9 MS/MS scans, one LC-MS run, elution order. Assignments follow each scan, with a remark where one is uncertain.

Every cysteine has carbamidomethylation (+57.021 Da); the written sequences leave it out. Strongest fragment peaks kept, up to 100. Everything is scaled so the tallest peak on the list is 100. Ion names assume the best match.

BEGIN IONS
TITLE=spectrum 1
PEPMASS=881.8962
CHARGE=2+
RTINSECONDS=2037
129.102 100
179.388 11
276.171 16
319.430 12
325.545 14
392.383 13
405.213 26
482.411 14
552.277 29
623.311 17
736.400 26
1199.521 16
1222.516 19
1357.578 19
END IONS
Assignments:
1199.52,y11
1357.58,y13
276.17,b2
405.21,b3
129.10,y1-H2O
Plausible peptides:
1. FKEASTM(+15.99)TCQAESGAK isolated at M+1 60%

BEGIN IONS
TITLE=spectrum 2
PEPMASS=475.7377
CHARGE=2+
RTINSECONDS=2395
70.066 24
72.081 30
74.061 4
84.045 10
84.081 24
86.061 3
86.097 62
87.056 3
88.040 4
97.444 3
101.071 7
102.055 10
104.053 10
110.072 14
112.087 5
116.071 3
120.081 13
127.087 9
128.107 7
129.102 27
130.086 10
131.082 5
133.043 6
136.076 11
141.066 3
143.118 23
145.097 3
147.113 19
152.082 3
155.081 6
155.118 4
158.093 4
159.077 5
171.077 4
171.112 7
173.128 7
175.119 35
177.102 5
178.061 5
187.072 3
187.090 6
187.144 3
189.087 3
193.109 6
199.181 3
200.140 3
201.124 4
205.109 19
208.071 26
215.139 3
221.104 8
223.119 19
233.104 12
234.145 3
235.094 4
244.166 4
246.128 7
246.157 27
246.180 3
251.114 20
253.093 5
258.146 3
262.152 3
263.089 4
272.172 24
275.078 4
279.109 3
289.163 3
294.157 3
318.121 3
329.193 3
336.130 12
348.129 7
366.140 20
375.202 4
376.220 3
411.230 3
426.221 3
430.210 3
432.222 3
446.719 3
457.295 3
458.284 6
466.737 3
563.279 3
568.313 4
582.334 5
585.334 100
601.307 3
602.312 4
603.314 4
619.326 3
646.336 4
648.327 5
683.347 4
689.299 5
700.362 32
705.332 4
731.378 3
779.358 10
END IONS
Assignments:
175.12,y1
246.16,y2
375.20,y3
585.33,y5
700.36,y6
251.11,b2
366.14,b3
158.09,y1-NH3
568.31,y5-NH3
233.10,b2-H2O
348.13,b3-H2O
86.06,a1
223.12,a2
466.74,prec-H2O(2+)
253.09,int HD
70.07,Imm-P
84.05,Imm-E-H2O
86.10,Imm-L/I
88.04,Imm-D
102.06,Imm-E
110.07,Imm-H
112.09,Imm-R-NH3
Plausible peptides:
1. (+26.02)-SHDPIEAR 70%

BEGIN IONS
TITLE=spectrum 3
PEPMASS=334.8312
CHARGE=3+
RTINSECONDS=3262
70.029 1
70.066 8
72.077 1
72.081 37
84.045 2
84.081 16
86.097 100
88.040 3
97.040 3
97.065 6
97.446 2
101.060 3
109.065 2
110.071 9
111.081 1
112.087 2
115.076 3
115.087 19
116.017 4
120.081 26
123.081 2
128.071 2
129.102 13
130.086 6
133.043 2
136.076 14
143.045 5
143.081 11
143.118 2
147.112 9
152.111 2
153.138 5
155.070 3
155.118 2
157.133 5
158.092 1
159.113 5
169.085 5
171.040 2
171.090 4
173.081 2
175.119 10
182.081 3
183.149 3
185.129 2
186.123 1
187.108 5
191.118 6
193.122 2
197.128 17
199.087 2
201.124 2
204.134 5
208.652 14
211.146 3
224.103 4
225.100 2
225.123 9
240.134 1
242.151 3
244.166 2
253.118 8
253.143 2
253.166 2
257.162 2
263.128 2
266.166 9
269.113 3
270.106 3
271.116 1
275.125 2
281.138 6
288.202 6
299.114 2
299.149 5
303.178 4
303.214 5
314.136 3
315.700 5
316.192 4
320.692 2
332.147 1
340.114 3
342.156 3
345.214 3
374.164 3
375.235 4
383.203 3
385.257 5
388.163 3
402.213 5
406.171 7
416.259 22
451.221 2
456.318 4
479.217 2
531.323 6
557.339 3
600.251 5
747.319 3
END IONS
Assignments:
182.08,y1
269.11,y2
406.17,y3
600.25,y5
747.32,y6
374.16,y6(2+)
185.13,b2
388.16,y3-H2O
157.13,a2
332.15,int GHH
342.16,int FGH
479.22,int FGHH
86.10,Imm-L/I
110.07,Imm-H
120.08,Imm-F
136.08,Imm-Y
Plausible peptides:
1. IAAFGHHSY 75%

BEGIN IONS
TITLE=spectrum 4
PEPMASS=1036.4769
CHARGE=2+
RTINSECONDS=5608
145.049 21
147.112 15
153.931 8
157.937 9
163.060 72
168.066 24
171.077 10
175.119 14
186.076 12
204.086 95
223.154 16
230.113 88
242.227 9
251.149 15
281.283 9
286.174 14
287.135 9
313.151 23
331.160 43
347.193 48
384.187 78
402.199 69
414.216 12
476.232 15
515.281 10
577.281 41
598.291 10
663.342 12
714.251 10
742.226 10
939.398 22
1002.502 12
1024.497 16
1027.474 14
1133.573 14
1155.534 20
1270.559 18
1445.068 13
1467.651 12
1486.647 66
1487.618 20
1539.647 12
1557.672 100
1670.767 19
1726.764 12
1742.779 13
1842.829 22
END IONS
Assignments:
147.11,y1
347.19,y3
476.23,y4
577.28,y5
1002.50,y9
1270.56,y11
1486.65,y13
1557.67,y14
1670.77,y15
1842.83,y17
230.11,b2
331.16,b3
402.20,b4
515.28,b5
939.40,b9
1539.65,y14-H2O
313.15,b3-H2O
384.19,b4-H2O
1027.47,prec-H2O(2+)
286.17,int TAI
Plausible peptides:
1. TQTAIASEDMPNTLTEAEK with a sodium ion in place of a proton (+21.982 Da) (unlocalised) 90%

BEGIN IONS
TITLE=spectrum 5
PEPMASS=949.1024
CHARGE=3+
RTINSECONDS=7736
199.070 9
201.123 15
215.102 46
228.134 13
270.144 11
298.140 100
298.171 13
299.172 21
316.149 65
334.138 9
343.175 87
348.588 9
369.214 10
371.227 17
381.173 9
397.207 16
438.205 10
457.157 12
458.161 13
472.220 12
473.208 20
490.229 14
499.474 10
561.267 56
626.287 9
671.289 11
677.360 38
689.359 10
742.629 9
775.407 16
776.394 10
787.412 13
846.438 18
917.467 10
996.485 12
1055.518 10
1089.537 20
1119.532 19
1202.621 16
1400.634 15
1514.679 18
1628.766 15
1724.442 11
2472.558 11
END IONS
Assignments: no ion series assigned
Plausible peptides: no confident match

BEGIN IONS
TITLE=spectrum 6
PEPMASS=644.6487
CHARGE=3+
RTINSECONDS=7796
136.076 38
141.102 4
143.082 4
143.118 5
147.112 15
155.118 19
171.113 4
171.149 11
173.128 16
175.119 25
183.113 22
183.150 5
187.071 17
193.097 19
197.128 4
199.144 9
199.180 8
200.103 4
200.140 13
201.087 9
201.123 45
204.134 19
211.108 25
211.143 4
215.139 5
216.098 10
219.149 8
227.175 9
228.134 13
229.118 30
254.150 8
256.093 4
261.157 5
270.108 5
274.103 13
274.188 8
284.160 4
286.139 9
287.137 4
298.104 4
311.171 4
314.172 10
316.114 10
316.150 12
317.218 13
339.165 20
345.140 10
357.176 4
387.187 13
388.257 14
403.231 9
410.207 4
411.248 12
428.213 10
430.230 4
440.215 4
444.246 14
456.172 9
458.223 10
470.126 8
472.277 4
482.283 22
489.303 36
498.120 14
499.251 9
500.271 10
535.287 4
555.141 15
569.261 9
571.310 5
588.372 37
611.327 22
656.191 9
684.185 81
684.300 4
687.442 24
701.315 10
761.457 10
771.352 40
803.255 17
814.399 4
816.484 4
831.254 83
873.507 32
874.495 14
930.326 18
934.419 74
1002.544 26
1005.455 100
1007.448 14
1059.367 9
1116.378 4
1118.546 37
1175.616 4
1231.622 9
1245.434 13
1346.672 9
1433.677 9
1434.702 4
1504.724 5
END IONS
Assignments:
175.12,y1
274.19,y2
411.25,y3
482.28,y4
611.33,y5
771.35,y6
934.42,y7
1005.46,y8
1118.55,y9
1231.62,y10
1346.67,y11
1433.68,y12
1504.72,y13
229.12,b2
357.18,b3
428.21,b4
499.25,b5
701.32,b7
814.40,b8
211.11,b2-H2O
339.17,b3-H2O
410.21,b4-H2O
569.26,b6-NH3
201.12,a2
256.09,int ASD-H2O
274.10,int ASD
287.14,int SQA
316.15,int SDL
345.14,int AASD
387.19,int ASDL
136.08,Imm-Y
Plausible peptides:
1. (+42.01)-VSQAASDLLAYCEAHVR 85%
Calculated mass: 1930.9207 Da; Precursor error: +1.8 ppm; Cleavages seen: 15 of 16

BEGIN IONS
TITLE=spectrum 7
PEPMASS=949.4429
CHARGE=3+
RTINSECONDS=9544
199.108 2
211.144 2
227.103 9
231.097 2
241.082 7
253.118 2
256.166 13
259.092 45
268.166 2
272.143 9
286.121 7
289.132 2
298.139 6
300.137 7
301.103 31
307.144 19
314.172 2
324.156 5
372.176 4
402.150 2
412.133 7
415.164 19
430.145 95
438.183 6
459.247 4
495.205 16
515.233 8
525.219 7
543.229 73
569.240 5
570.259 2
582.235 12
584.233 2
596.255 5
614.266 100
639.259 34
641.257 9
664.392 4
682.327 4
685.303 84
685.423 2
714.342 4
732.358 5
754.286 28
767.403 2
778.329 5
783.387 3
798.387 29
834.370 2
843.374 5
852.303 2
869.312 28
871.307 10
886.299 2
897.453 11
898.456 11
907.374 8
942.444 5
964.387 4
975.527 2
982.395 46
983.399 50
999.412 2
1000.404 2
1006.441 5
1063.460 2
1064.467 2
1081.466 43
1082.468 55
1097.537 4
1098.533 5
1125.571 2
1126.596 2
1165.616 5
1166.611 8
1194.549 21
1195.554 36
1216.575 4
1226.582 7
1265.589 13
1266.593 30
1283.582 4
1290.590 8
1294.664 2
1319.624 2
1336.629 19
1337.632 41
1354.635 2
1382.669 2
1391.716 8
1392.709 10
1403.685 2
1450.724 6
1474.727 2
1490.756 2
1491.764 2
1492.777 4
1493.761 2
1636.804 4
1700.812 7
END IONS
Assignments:
459.25,y3
778.33,y6
907.37,y7
1006.44,y8
1290.59,y11
1403.69,y12
1474.73,y13
1700.81,y15
1216.58,y22(2+)
300.14,b2
415.16,b3
569.24,b5
682.33,b6
1336.63,b24(2+)
843.37,y7-CH4SO
942.44,y8-CH4SO
495.21,y8-NH3(2+)
1636.80,y15-CH4SO
1265.59,y23-NH3(2+)
272.14,a2
Plausible peptides:
1. (+26.02)-ICDPGLTSFEPEALGNLVEGM(+15.99)DFHR 40%

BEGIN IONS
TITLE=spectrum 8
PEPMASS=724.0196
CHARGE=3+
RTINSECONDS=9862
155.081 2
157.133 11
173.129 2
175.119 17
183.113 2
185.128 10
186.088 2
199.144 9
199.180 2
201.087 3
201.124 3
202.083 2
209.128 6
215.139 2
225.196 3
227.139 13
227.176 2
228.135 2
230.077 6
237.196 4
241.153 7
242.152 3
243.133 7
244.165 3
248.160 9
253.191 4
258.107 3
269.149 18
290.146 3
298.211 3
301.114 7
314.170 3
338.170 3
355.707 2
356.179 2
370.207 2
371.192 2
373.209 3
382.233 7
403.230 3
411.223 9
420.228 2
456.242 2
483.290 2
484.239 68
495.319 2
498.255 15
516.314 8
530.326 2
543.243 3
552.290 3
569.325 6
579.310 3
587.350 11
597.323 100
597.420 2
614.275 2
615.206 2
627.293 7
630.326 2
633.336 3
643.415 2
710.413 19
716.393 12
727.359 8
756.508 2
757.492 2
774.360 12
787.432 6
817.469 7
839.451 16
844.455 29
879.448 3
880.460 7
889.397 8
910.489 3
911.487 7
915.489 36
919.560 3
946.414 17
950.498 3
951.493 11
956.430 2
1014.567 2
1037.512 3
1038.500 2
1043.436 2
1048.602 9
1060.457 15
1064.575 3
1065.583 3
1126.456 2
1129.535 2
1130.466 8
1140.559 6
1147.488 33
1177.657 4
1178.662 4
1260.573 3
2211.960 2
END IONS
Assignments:
248.16,y2
411.22,y3
498.26,y4
627.29,y5
774.36,y6
889.40,y7
946.41,y8
1060.46,y9
1147.49,y10
1260.57,y11
227.14,b2
356.18,b3
484.24,b4
597.32,b5
710.41,b6
839.45,b7
910.49,b8
1043.44,y9-NH3
1130.47,y10-NH3
209.13,b2-H2O
338.17,b3-H2O
579.31,b5-H2O
199.14,a2
456.24,a4
569.33,a5
157.13,int AI-CO
173.13,int IS-CO
183.11,int IS-H2O
185.13,int AI
199.18,int LI-CO
201.09,int EA
201.12,int IS
202.08,int SN
215.14,int IE-CO
227.18,int LI
242.15,int QL
243.13,int IE
258.11,int EQ
314.17,int IEA
371.19,int EQL
Plausible peptides:
1. (+26.02)-VTEQLIEAISNGDFESYTK 90%
Calculated mass: 2169.0477 Da; Precursor error: -5.0 ppm; Cleavages seen: 16 of 18

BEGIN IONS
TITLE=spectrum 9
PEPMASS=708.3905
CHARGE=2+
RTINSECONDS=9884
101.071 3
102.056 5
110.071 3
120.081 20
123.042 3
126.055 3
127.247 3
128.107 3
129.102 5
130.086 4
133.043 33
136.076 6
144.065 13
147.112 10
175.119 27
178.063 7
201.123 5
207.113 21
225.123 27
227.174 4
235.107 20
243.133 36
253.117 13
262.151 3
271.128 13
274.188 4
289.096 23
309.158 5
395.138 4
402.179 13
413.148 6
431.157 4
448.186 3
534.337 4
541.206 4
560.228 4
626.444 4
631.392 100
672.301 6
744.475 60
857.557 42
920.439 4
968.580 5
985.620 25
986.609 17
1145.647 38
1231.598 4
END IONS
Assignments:
175.12,y1
274.19,y2
534.34,y4
631.39,y5
744.48,y6
857.56,y7
985.62,y8
1145.65,y9
271.13,b2
431.16,b3
672.30,b5
253.12,b2-H2O
413.15,b3-H2O
541.21,b4-H2O
144.07,a1
243.13,a2
227.17,int LL
289.10,int CQ
402.18,int CQL
101.07,Imm-Q
102.06,Imm-E
120.08,Imm-F
133.04,Imm-C(cam)
Plausible peptides:
1. (+42.01)-EVCQLLPFLVR 65%

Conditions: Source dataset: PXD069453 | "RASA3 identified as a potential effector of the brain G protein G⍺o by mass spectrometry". Biological source: Mus musculus. Whole brain lysate pretreated with GDP or GTPγS; anti-Gαo or control IgG crosslinked-bead IP; short SDS-PAGE gel plug, in-gel trypsin digestion; nanoACQUITY UPLC C18, Q Exactive Plus DDA HCD. Conditions of this sample: material: whole brain lysate immunoprecipitate; treatment: anti-Gαo IP, GDP; dose: 100 µM nucleotide; extract: gel plug in-gel tryptic digest. For digestion, trypsin was used. Measured on Q Exactive Plus (HCD).